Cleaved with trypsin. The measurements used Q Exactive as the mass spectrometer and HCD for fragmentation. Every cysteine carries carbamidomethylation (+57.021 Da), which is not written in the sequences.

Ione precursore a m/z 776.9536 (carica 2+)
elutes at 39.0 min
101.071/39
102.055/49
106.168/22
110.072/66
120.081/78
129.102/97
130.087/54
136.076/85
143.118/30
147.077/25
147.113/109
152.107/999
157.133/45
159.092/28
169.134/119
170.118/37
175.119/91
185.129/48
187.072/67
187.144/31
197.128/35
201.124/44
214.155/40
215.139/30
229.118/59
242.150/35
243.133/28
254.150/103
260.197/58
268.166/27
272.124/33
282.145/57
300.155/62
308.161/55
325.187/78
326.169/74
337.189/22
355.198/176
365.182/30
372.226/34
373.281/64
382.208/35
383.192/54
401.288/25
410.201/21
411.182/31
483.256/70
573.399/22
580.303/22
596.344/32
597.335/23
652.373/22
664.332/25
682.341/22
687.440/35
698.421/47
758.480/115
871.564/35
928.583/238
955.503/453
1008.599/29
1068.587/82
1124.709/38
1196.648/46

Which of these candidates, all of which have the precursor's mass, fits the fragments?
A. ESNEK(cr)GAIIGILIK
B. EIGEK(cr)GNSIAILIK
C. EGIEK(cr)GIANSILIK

Choice C, EGIEK(cr)GIANSILIK. Per candidate, the matched b and y ions number 3 for A, 9 for B and 12 for C.

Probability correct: 99%
Interpreted peaks: y1 +K = 147.113; y2 +I = 260.197; y3 +L = 373.281; y5 +SI = 573.399; y6 +N = 687.440; y7 +A = 758.480; y8 +I = 871.564; y9 +G = 928.583; y10 +K(cr) = 1124.709; b2 +EG = 187.072; b3 +I = 300.155; b6 +EK(cr)G = 682.341; y1-H2O = 129.102; y1-NH3 = 130.087; b3-H2O = 282.145; b6-H2O = 664.332; a1 = 102.055; int(GIA) = 242.150; int(EK(cr)G-H2O) = 365.182; int(EK(cr)G) = 383.192